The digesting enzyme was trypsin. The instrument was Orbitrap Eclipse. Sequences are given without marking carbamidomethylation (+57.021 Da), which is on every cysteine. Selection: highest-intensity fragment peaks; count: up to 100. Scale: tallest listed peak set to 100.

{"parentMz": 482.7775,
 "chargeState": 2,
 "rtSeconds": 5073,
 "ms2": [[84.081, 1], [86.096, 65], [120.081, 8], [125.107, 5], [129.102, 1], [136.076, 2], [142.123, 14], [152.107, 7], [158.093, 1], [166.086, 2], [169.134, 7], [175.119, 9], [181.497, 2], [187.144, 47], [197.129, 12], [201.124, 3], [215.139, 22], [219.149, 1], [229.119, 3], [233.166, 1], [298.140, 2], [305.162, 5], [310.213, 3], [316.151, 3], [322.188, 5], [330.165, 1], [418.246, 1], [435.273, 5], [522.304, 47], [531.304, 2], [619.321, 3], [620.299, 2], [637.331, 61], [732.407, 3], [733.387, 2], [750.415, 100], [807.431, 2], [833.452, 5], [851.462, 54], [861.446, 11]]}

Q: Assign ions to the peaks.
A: 86.10 is imm L/I | 120.08 is imm F | 158.09 is y1-17 | 175.12 is y1 | 187.14 is a2 | 197.13 is b2-18 | 201.12 is internal SL | 215.14 is b2 | 229.12 is internal LD | 298.14 is internal LDS-18 | 305.16 is y2-17 | 310.21 is b3-18 | 316.15 is internal LDS | 322.19 is y2 | 330.17 is internal TLD | 418.25 is y3-17 | 435.27 is y3 | 522.30 is y4 | 619.32 is y5-18 | 620.30 is y5-17 | 637.33 is y5 | 732.41 is y6-18 | 733.39 is y6-17 | 750.42 is y6 | 833.45 is y7-18 | 851.46 is y7

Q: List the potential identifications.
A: LTLDSLFR
Assignment confidence: secure, 99%

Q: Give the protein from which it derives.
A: Thioredoxin domain-containing protein (TGME49_258826, S8F409), residues 830 to 837.